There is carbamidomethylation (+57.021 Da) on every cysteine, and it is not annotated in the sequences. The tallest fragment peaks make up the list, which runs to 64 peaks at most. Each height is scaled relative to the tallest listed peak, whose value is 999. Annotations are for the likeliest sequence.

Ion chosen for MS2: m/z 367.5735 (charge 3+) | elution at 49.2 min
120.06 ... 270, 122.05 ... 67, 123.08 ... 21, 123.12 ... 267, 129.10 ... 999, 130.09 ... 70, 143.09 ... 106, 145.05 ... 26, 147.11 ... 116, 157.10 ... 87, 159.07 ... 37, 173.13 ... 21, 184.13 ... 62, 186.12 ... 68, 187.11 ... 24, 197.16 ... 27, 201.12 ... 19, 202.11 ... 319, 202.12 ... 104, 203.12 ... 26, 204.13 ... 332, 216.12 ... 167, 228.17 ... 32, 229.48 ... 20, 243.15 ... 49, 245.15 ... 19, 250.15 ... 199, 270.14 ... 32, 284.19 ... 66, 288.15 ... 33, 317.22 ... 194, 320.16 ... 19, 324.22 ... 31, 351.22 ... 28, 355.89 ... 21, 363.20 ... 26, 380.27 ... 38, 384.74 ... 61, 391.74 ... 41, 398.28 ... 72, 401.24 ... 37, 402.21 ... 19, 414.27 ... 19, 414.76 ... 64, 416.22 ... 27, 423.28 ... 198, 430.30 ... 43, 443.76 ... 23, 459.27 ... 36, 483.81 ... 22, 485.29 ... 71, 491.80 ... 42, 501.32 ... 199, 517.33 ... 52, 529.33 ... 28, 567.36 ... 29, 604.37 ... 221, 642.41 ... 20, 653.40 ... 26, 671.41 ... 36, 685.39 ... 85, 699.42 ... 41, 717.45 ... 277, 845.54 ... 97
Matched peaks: 129.10 a2, 130.09 y1-NH3, 147.11 y1, 157.10 b2, 173.13 internal LS-CO, 186.12 y2-H2O, 187.11 y2-NH3, 201.12 internal LS, 204.13 y2, 228.17 a3, 270.14 internal LSS-H2O, 288.15 internal LSS, 317.22 y3, 398.28 internal GVKL, 401.24 internal LSSL, 414.27 y8-H2O++, 414.76 y8-NH3++, 423.28 y8++, 430.30 y4, 501.32 y10++, 517.33 y5, 604.37 y6, 653.40 b7-H2O, 671.41 b7, 717.45 y7, 845.54 y8
Possible peptides:
- VGVKLSSLLGK (prob. 99%)
Elemental formula: C50H93N13O14
Mass error: +2.0 ppm
Observed mass: 1099.699 Da
Residues whose order the peaks leave open: none

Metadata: Taxonomy: Homo sapiens. Conditions of this sample: tag: TAP. Peptides were produced with trypsin as the protease. Dissociation method: HCD.